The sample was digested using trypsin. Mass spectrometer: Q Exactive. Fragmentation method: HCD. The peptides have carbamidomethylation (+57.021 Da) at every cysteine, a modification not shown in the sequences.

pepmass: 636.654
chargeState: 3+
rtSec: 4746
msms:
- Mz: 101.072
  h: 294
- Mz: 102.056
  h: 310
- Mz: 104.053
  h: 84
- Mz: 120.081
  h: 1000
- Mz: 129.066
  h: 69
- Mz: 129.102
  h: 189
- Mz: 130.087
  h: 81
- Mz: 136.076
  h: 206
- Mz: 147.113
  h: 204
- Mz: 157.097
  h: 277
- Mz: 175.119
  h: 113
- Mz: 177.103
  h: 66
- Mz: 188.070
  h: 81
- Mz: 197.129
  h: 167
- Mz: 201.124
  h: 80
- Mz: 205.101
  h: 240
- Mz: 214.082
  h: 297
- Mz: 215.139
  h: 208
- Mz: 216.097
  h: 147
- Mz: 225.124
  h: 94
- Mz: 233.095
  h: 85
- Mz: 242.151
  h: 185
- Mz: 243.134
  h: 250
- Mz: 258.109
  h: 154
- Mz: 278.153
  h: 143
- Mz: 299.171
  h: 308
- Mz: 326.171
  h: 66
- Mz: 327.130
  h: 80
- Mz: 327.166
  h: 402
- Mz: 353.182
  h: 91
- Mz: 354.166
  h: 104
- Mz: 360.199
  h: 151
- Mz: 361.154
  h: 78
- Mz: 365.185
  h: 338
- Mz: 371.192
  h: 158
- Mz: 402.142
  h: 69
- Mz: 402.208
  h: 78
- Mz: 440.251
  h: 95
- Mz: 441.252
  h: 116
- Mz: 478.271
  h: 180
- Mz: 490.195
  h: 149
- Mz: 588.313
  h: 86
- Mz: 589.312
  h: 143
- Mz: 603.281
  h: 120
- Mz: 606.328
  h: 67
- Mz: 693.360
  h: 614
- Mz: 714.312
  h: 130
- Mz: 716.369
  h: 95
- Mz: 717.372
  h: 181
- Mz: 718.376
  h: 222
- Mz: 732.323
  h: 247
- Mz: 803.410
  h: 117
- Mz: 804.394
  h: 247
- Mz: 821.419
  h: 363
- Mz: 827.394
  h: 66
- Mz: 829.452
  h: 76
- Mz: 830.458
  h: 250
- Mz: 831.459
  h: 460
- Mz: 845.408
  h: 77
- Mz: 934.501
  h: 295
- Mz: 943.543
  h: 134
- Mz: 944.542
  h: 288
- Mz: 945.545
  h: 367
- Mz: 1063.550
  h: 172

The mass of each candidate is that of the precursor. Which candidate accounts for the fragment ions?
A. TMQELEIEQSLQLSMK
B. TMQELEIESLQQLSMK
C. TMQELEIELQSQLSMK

Choice C, TMQELEIELQSQLSMK.

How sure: very high
Assigned peaks: 693.36 = y6 | 821.42 = y7 | 365.19 = y3 | 102.06 = imm(E) | 934.50 = y8 | 101.07 = imm(Q) | 804.39 = y7-NH3 | 732.32 = b6 | 205.10 = a2 | 147.11 = y1 | 129.10 = y1-H2O | 478.27 = y4 | 1063.55 = y9 | 371.19 = internal QEL | 490.20 = b4 | 278.15 = y2 | 714.31 = b6-H2O | 603.28 = b5 | 803.41 = y7-H2O | 353.18 = internal QEL-H2O | 588.31 = y5-H2O | 233.10 = b2 | 104.05 = imm(M) | 130.09 = y1-NH3 | 361.15 = b3 | 402.21 = y7-H2O 2+ | 845.41 = b7 | 606.33 = y5 | 827.39 = b7-H2O